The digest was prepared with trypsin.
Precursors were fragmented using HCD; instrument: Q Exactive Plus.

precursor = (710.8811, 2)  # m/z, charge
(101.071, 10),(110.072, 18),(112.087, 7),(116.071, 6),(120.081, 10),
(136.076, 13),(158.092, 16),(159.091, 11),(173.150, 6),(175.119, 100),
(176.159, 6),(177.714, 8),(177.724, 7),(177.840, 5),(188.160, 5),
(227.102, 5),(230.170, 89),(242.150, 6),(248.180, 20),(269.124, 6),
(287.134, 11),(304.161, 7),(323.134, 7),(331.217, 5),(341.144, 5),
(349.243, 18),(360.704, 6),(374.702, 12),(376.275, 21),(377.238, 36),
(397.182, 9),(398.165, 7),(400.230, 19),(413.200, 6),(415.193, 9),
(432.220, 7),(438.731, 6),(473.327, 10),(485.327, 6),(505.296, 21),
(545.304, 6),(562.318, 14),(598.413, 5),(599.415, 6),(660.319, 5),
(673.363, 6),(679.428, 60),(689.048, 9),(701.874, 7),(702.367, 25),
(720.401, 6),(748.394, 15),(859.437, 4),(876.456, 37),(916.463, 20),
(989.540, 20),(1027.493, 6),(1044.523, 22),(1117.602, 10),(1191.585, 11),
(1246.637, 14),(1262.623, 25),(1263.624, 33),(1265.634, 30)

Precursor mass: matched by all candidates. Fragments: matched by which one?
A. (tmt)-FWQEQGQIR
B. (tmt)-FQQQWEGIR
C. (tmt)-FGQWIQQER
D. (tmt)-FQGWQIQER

Best fit: D
The number of matched b and y ions is 4 for A, 6 for B, 12 for C and 16 for D.

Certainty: 99%
Fragment annotation: y1 at 175.12 | y2 at 304.16 | y3 at 432.22 | y4 at 545.30 | y5 at 673.36 | y6 at 859.44 | y7 at 916.46 | y8 at 1044.52 | b1 at 377.24 | b2 at 505.30 | b3 at 562.32 | b4 at 748.39 | b5 at 876.46 | b6 at 989.54 | b7 at 1117.60 | b8 at 1246.64 | y1-NH3 at 158.09 | y2-NH3 at 287.13 | y3-NH3 at 415.19 | y8-NH3 at 1027.49 | a1 at 349.24 | a4 at 720.40 | p-H2O(2+) at 701.87 | p-NH3(2+) at 702.37 | internal QI at 242.15 | Q immonium at 101.07 | R-NH3 immonium at 112.09 | F immonium at 120.08 | W immonium at 159.09 | cleaved tag at 230.17